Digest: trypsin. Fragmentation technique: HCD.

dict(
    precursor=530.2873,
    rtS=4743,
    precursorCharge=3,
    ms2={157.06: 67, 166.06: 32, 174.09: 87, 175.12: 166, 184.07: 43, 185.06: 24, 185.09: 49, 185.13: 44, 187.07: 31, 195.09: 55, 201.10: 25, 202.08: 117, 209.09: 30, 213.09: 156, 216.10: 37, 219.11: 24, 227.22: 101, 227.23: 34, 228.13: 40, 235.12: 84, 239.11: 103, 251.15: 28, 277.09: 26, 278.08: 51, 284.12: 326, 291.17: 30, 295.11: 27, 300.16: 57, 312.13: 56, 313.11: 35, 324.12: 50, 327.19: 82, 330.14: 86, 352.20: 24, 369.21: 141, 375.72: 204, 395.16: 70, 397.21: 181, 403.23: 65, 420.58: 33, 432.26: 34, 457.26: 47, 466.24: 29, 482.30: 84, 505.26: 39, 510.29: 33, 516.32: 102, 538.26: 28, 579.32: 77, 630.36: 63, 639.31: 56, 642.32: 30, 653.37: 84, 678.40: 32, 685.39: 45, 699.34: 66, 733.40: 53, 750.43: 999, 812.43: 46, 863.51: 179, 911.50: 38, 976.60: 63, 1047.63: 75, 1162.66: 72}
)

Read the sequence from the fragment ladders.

With m/z 530.2873 and charge 3+, the precursor has a neutral mass of 1587.840 Da.

The y-ion series, read from the C-terminus, with a start of 19.018 (water plus a proton):
y1 175.12: +156.10 = R
y3 403.23: +228.11 = a gap consistent with D + L/I, or E + V, or M + P
y4 516.32: +113.09 = L/I
y5 653.37: +137.05 = H
y6 750.43: +97.06 = P
y7 863.51: +113.08 = L/I
y8 976.60: +113.09 = L/I
y9 1047.63: +71.03 = A
y10 1162.66: +115.03 = D
Step from the final y ion to the whole peptide (MH+): 426.19 = a gap, not read here

b series read N-terminus first; origin at a proton (1.007):
b2 202.08: +201.07 = a gap consistent with N + S
b3 330.14: +128.06 = Q

b 330.14 plus y 1162.66 differs from the neutral mass plus two protons by 97.05 = P

Combined: <201.07>QPDALLPHL<228.11>R. These steps give only the mass of each gap. Mass does not tell L from I, so L stands for either.

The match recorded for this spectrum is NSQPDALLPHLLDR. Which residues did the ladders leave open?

The gap of 201.07 is NS, calculated 201.075.
The gap of 228.11 is LD, calculated 228.111.
Calculated mass 1587.837 Da; observed 1587.840 Da.

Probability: 99%
Ion assignments: 174.09 = a2+; 175.12 = y1+; 184.07 = b2-H2O+; 185.06 = b2-NH3+; 185.09 = internal-PD-CO; 185.13 = internal-AL; 187.07 = internal-DA; 202.08 = b2+; 213.09 = internal-PD; 216.10 = internal-SQ; 235.12 = internal-PH; 251.15 = internal-HL; 284.12 = internal-PDA; 300.16 = internal-DAL; 312.13 = b3-H2O+; 313.11 = b3-NH3+; 327.19 = y5++; 330.14 = b3+; 375.72 = y6++; 397.21 = internal-PDAL; 403.23 = y3+; 420.58 = y11+++; 432.26 = y7++; 510.29 = internal-PDALL; 516.32 = y4+; 630.36 = y11++; 653.37 = y5+; 685.39 = y12-H2O++; 733.40 = y6-NH3+; 750.43 = y6+; 863.51 = y7+; 976.60 = y8+; 1047.63 = y9+; 1162.66 = y10+